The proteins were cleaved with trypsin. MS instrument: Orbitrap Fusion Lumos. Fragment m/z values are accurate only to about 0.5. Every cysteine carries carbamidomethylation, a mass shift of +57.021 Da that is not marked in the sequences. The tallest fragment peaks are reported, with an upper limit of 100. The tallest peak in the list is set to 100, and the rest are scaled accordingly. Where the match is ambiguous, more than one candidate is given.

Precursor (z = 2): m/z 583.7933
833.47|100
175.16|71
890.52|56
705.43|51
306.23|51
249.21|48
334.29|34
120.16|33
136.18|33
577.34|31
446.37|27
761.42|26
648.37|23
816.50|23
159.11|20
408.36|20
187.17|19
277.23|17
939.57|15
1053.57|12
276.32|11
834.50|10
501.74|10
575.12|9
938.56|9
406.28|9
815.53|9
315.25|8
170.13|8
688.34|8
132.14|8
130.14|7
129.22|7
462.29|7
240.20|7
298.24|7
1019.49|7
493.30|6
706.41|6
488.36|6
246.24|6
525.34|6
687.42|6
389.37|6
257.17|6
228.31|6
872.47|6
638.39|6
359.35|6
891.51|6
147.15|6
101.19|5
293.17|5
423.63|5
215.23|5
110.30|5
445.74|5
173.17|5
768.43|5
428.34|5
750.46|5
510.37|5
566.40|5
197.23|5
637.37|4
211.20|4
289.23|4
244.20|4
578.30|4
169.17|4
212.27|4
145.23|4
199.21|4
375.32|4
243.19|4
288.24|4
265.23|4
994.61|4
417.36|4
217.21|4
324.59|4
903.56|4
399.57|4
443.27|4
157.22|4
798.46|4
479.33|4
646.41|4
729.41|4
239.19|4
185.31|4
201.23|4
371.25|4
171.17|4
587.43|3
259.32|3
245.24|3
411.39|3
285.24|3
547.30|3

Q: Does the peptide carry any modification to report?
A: None.

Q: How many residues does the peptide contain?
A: Residue count: 9.

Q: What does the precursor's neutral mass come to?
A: 1165.572 Da, i.e. (m/z − 1.00728) × 2.

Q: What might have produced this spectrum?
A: FWQQMGLTR
Probability: 0.90

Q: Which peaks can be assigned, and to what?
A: 175.16 (y_1); 276.32 (y_2); 389.37 (y_3); 446.37 (y_4); 577.34 (y_5); 705.43 (y_6); 833.47 (y_7); 1019.49 (y_8); 334.29 (b_2); 462.29 (b_3); 891.51 (b_7); 371.25 (y_3-H2O); 428.34 (y_4-H2O); 687.42 (y_6-H2O); 815.53 (y_7-H2O); 816.50 (y_7-NH3); 408.36 (y_7-H2O^2+); 761.42 (b_6-NH3); 306.23 (a_2); 575.12 (precursor-H2O^2+); 159.11 (Imm-W); 578.30 (y_5 isotope); 706.41 (y_6 isotope); 834.50 (y_7 isotope)